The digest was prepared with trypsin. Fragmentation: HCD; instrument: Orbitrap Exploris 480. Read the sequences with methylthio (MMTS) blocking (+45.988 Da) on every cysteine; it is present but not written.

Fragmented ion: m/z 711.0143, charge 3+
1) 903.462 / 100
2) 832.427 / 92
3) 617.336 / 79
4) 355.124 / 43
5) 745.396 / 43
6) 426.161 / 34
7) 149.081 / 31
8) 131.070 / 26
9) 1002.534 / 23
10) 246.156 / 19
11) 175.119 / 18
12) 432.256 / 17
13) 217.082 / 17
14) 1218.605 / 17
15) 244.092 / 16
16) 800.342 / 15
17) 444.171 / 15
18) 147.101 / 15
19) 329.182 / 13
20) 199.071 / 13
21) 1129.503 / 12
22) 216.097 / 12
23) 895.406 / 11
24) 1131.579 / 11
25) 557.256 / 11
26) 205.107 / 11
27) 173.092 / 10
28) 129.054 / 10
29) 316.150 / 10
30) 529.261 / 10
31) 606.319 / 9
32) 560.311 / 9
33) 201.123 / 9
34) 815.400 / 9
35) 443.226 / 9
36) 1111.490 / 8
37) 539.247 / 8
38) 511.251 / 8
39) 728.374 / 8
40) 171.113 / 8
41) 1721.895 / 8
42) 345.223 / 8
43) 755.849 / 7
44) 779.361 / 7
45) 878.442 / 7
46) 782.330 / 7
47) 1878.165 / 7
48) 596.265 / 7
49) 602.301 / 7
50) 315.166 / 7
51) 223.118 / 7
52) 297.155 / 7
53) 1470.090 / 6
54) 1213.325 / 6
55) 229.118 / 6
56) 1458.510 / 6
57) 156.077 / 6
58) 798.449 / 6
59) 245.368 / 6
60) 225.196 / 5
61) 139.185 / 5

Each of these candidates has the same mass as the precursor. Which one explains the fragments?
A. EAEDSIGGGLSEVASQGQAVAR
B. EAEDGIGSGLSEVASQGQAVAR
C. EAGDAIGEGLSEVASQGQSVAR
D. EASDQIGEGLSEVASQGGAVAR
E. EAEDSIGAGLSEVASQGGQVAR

C

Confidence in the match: almost certain, 99%
Ions assigned: 903.462 y9; 832.427 y8; 617.336 y6; 355.124 b4-H2O; 745.396 y7; 426.161 b5-H2O; 1002.534 y10; 246.156 y2; 175.119 y1; 432.256 y4; 217.082 int. SE; 1218.605 y12; 244.092 int. AGD; 800.342 b9; 444.171 b5; 199.071 int. SE-H2O; 1129.503 b12; 216.097 int. SQ; 1131.579 y11; 557.256 b6; 173.092 a2; 316.150 int. SEV; 529.261 a6; 560.311 y5; 201.123 int. LS; 815.400 y8-NH3; 443.226 y9-H2O(2+); 1111.490 b12-H2O; 539.247 b6-H2O; 728.374 y7-NH3; 171.113 int. IG; 345.223 y3; 782.330 b9-H2O; 596.265 b7-H2O; 315.166 int. QSV; 297.155 int. QSV-H2O; 229.118 int. EV